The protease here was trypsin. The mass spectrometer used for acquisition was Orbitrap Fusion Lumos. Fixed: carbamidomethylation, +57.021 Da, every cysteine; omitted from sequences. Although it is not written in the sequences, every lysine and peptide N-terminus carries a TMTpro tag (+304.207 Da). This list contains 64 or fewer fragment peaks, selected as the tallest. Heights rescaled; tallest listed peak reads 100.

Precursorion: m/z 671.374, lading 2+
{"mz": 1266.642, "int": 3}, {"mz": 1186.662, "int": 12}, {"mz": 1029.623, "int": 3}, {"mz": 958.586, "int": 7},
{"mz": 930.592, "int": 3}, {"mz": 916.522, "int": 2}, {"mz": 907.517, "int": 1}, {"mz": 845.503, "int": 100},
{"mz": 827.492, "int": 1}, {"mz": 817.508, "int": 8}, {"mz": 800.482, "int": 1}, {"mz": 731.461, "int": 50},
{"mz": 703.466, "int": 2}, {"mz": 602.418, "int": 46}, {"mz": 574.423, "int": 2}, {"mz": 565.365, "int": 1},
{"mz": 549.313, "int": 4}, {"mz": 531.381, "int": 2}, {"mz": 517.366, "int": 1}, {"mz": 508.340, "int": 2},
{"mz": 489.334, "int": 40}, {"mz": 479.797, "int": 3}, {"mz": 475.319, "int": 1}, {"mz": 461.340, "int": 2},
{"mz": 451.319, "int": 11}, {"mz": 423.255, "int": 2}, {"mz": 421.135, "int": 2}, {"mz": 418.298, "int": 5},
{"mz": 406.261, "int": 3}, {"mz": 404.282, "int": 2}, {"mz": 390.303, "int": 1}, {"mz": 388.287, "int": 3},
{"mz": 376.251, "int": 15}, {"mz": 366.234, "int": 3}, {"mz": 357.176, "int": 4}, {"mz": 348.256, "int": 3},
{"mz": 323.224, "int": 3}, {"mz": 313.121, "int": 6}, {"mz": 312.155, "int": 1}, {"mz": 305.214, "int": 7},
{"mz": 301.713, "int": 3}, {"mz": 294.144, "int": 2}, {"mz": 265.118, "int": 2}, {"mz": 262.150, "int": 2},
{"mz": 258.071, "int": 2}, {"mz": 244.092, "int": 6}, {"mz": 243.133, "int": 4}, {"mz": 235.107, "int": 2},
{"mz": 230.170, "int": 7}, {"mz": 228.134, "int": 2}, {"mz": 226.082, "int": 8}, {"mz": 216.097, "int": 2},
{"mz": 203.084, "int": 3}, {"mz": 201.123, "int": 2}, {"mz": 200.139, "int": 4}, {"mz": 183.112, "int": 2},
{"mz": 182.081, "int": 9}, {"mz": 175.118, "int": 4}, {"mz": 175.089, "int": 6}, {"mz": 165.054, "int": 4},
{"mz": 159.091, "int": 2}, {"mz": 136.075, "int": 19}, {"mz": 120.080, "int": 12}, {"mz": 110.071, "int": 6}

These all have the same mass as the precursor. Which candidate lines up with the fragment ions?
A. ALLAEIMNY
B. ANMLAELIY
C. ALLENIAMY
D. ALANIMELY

Answer: C
b and y ion matches: 4 for A, 2 for B, 9 for C and 3 for D.

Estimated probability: 99%
Identified fragments:
- immonium Y, 136.075
- int(AM-CO), 175.089
- y1, 182.081
- int(NI-CO), 200.139
- int(AM), 203.084
- int(EN-CO), 216.097
- int(EN-H2O), 226.082
- int(NI), 228.134
- int(LE), 243.133
- int(EN), 244.092
- intact tag, 305.214
- y2, 313.121
- a1, 348.256
- int(LEN), 357.176
- b1, 376.251
- a2, 461.340
- b2, 489.334
- a3, 574.423
- b3, 602.418
- a4, 703.466
- b4, 731.461
- a5, 817.508
- b5-H2O, 827.492
- b5, 845.503
- a6, 930.592
- b6, 958.586
- b7, 1029.623